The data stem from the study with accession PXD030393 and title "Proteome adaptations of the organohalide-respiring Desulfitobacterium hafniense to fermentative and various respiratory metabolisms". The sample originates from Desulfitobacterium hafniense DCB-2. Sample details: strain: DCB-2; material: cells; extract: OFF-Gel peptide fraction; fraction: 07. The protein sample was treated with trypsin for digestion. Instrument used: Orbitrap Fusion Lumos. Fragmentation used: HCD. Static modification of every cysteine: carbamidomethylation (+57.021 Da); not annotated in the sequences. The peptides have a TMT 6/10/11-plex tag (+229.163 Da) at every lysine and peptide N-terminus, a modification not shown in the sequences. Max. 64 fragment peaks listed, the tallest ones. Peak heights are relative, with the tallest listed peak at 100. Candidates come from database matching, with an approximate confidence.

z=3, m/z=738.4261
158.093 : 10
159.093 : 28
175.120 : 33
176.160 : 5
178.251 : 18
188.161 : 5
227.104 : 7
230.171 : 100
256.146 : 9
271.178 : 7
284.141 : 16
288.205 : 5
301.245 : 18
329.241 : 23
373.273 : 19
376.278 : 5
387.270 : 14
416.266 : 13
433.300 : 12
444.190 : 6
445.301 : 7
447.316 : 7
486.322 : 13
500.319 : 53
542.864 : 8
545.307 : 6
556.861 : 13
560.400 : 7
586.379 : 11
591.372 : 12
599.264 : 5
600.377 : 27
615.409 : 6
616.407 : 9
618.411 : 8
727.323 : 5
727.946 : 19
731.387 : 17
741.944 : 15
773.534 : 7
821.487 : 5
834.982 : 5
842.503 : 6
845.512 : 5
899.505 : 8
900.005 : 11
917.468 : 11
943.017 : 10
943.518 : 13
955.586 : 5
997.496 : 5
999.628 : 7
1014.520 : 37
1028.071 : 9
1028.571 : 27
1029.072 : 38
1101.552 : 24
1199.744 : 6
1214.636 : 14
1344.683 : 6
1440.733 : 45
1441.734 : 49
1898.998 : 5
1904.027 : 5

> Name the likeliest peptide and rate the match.
1) VSKPEISPWWEQIR	high

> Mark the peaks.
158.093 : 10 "y1-NH3"
159.093 : 28 "imm. W"
175.120 : 33 "y1"
176.160 : 5 "unassigned"
178.251 : 18 "unassigned"
188.161 : 5 "unassigned"
227.104 : 7 "PE internal"
230.171 : 100 "whole tag"
256.146 : 9 "PW-CO internal"
271.178 : 7 "y2-NH3"
284.141 : 16 "PW internal"
288.205 : 5 "y2"
301.245 : 18 "a1"
329.241 : 23 "b1"
373.273 : 19 "unassigned"
376.278 : 5 "unassigned"
387.270 : 14 "b3++"
416.266 : 13 "unassigned"
433.300 : 12 "unassigned"
444.190 : 6 "WEQ internal"
445.301 : 7 "SK internal"
447.316 : 7 "unassigned"
486.322 : 13 "unassigned"
500.319 : 53 "b5++"
542.864 : 8 "unassigned"
545.307 : 6 "y4"
556.861 : 13 "b6++"
560.400 : 7 "unassigned"
586.379 : 11 "unassigned"
591.372 : 12 "b7-H2O++"
599.264 : 5 "PWWE internal"
600.377 : 27 "b7++"
615.409 : 6 "unassigned"
616.407 : 9 "unassigned"
618.411 : 8 "unassigned"
727.323 : 5 "PWWEQ internal"
727.946 : 19 "unassigned"
731.387 : 17 "y5"
741.944 : 15 "b9++"
773.534 : 7 "b3"
821.487 : 5 "unassigned"
834.982 : 5 "b10++"
842.503 : 6 "unassigned"
845.512 : 5 "unassigned"
899.505 : 8 "b11++"
900.005 : 11 "b11++ 13C"
917.468 : 11 "y6"
943.017 : 10 "y13++"
943.518 : 13 "y13++ 13C"
955.586 : 5 "unassigned"
997.496 : 5 "y7-NH3"
999.628 : 7 "b5"
1014.520 : 37 "y7"
1028.071 : 9 "unassigned"
1028.571 : 27 "unassigned"
1029.072 : 38 "unassigned"
1101.552 : 24 "y8"
1199.744 : 6 "b7"
1214.636 : 14 "y9"
1344.683 : 6 "unassigned"
1440.733 : 45 "y11"
1441.734 : 49 "y11 13C"
1898.998 : 5 "unassigned"
1904.027 : 5 "unassigned"

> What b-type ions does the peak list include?
b1, b3, b5, b6, b7, b9, b10 and b11.

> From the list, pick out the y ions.
y1, y2, y4, y5, y6, y7, y8, y9, y11 and y13.

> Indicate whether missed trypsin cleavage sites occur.
Zero.